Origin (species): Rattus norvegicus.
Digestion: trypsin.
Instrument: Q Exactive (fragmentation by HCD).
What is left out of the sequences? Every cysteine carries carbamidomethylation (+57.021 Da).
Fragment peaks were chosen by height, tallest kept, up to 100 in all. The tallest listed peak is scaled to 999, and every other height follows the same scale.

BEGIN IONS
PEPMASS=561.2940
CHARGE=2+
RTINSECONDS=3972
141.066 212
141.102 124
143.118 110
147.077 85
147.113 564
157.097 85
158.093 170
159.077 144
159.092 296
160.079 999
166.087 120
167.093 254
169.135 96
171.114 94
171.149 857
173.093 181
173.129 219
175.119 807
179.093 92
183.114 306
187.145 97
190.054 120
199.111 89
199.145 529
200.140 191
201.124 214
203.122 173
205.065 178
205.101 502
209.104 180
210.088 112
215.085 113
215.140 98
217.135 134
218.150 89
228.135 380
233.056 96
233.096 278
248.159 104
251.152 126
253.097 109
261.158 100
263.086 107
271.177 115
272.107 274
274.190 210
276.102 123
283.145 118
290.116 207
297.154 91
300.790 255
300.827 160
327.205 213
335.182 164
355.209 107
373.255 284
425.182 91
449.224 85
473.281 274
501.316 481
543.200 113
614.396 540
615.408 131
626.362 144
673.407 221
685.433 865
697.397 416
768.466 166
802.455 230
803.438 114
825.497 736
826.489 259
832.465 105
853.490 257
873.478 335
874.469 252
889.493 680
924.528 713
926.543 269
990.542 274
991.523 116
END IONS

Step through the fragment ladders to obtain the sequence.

The precursor m/z of 561.2940 at charge 2+ translates to a neutral mass of 1120.573 Da.

y series | from C-terminus | start H2O + H+ (19.018):
y1 175.119: +156.101 = R
y2 274.190: +99.071 = V
y3 373.255: +99.065 = V
y4 501.316: +128.061 = Q
y5 614.396: +113.080 = L/I
y6 685.433: +71.037 = A
y7 832.465: +147.032 = M(+15.99)
y8 889.493: +57.028 = G
y9 990.542: +101.049 = T
Subtracting the last y ion from MH+: 131.04 = M

b ladder, read from the N-terminal end, beginning with a proton (1.007):
b2 233.096: +232.089 = a gap (could be M + T, in either order)
b3 290.116: +57.020 = G

The peptide comes out as MTGM(ox)ALQVVR, calculated mass 1120.573 Da. Note that the steps do not separate L from I.

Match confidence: almost certain
Fragment assignments:
- y1, 175.12
- y2, 274.19
- y3, 373.26
- y4, 501.32
- y5, 614.40
- y6, 685.43
- y7, 832.47
- y8, 889.49
- y9, 990.54
- b2, 233.10
- b3, 290.12
- y1-NH3, 158.09
- y8-CH4SO, 825.50
- y9-CH4SO, 926.54
- b2-H2O, 215.09
- b3-H2O, 272.11
- a2, 205.10
- GM(ox)A internal, 276.10
Further peaks fit a co-eluting peptide: VVAGVASALAHK (2+), giving y1 147.11, b2 199.15, b4 327.21, y3 355.21, y6 626.36, y7 697.40, b9 768.47, y9 853.49, y10 924.53